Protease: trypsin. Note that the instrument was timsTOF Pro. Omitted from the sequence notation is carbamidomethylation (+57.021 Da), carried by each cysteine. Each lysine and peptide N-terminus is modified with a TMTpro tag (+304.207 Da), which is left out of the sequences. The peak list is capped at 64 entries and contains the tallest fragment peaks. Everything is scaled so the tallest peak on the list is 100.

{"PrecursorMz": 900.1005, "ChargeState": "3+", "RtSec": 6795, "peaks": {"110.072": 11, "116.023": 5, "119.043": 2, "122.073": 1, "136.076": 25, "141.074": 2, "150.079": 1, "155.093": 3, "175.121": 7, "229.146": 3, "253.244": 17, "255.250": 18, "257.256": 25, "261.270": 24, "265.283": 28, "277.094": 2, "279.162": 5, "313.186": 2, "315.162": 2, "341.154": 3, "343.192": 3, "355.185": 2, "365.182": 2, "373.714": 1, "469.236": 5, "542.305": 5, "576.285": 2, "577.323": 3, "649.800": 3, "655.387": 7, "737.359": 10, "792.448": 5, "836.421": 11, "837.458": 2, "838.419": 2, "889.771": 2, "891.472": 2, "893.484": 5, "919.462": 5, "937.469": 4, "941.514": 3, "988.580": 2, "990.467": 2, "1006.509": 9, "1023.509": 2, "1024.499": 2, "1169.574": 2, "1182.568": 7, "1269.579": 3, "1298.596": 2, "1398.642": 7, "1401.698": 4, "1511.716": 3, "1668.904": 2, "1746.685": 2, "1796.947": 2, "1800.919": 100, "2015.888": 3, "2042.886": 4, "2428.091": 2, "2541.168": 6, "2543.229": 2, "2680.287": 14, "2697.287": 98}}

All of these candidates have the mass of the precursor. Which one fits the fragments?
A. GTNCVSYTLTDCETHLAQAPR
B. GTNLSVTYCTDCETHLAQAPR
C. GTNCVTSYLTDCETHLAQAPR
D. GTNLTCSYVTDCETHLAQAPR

GTNCVTSYLTDCETHLAQAPR, choice C. The b and y ion matches total 12 for A, 9 for B, 14 for C and 9 for D.

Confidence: 99%
Labelled peaks:
- 110.072: immonium H
- 136.076: immonium Y
- 175.121: y1
- 313.186: LAQ internal
- 542.305: y5
- 577.323: b3
- 655.387: y6
- 737.359: b4
- 792.448: y7
- 836.421: b5
- 893.484: y8
- 919.462: b6-H2O
- 937.469: b6
- 1006.509: b7-H2O
- 1024.499: b7
- 1169.574: b8-H2O
- 1182.568: y10
- 1398.642: y12
- 1401.698: b10
- 1511.716: y13